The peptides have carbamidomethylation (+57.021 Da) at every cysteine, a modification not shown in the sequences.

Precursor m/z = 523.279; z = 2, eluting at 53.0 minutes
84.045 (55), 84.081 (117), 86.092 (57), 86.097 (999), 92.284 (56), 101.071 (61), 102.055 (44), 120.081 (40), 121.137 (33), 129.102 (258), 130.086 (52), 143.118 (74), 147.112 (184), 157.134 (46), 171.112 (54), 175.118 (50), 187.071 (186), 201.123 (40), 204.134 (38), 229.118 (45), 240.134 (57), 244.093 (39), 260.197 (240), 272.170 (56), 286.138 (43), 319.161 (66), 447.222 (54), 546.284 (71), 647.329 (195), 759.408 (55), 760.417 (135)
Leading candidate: EGVITVQDGK
Confidence: firm, 99%
Mods: none
Molecular formula: C44H76N12O17
Share of listed intensity explained: 75%
Precursor neutral mass: 1044.543 Da
Order not fixed by the main ion series: E1-G2
Labelled peaks:
mz,ion
84.045,imm. E-H2O
84.081,imm. K-NH3
86.097,imm. L/I
101.071,imm. Q
102.055,a1
129.102,y1-H2O
130.086,y1-NH3
147.112,y1
187.071,b2
201.123,int(TV)
204.134,y2
244.093,int(QD)
286.138,b3
319.161,y3
447.222,y4
546.284,y5
647.329,y6
760.417,y7

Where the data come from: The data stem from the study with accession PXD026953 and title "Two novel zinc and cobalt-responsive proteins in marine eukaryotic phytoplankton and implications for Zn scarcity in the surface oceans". Log-phase biomass pooled from duplicate cultures; SDS/HEPES lysis, DTT/iodoacetamide, magnetic bead (SP3-like) cleanup, overnight trypsin digestion; reverse-phase LC-MS/MS on a Q Exactive, technical triplicate injections, spectral counting. Recorded for this sample: organism: Thalassiosira pseudonana; strain: CCMP1335; material: whole cells; treatment: zinc added (no cobalt); time: log phase; medium: EDTA-buffered trace metal seawater medium. The protease here was trypsin. The peptides were measured on Q Exactive.